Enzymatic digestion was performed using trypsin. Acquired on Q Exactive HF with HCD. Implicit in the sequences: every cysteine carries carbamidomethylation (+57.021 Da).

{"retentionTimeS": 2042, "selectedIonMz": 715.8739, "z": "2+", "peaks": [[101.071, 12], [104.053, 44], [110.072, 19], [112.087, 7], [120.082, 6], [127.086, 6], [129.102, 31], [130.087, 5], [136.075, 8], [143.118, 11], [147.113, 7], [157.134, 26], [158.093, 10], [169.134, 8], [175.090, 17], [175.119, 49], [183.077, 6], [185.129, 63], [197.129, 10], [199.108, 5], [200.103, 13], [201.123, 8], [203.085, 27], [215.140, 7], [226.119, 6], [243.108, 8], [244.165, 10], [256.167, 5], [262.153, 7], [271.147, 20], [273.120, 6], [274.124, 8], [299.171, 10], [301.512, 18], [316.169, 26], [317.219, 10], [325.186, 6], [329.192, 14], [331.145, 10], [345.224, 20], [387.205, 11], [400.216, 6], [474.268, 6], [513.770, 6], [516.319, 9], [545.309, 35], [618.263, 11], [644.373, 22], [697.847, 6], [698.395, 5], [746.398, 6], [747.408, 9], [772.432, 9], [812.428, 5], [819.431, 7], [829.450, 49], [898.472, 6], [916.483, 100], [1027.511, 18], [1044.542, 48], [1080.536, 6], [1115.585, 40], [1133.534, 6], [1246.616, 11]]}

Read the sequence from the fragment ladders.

Precursor at m/z 715.8739 and 2+, hence neutral mass 1429.733 Da.

Reading the y ions from the C-terminus, with water plus a proton (19.018) as the start:
y1 175.119: +156.101 = R
y3 345.224: +170.105 = tentatively A + V, or G + L/I, order unknown
y4 474.268: +129.044 = E
y5 545.309: +71.041 = A
y6 644.373: +99.064 = V
y7 772.432: +128.059 = Q
y8 829.450: +57.018 = G
y9 916.483: +87.033 = S
y10 1044.542: +128.059 = Q
y11 1115.585: +71.043 = A
y12 1246.616: +131.031 = M
What is left from the last y ion to MH+: 184.12 = tentatively A + L/I, order unknown

For the b series, read from the N-terminus and start from a proton (1.007):
b2 185.129: +184.122 = tentatively A + L/I, order unknown
b3 316.169: +131.040 = M
b4 387.205: +71.036 = A

These singly charged ions give only part of the sequence: (184.122 Da)MAQSGQVAE(170.105 Da)R.

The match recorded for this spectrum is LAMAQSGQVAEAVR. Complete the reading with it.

The gap of 184.122 is LA, calculated 184.121.
The gap of 170.105 is AV, calculated 170.106.
Calculated mass 1429.735 Da; observed 1429.733 Da.

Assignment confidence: 0.99
Explained peaks: imm(Q) = 101.07 | imm(M) = 104.05 | imm(R-NH3) = 112.09 | a2 = 157.13 | y1-NH3 = 158.09 | int AM-CO = 175.09 | y1 = 175.12 | b2 = 185.13 | int AQ = 200.10 | int AM = 203.09 | int QSG = 273.12 | int AMA = 274.12 | int QVA = 299.17 | b3 = 316.17 | int MAQ = 331.15 | y3 = 345.22 | b4 = 387.21 | y4 = 474.27 | y10-H2O++ = 513.77 | y5 = 545.31 | y6 = 644.37 | y7 = 772.43 | y8-NH3 = 812.43 | y8 = 829.45 | y9-H2O = 898.47 | y9 = 916.48 | y10-NH3 = 1027.51 | y10 = 1044.54 | y11 = 1115.59 | y12 = 1246.62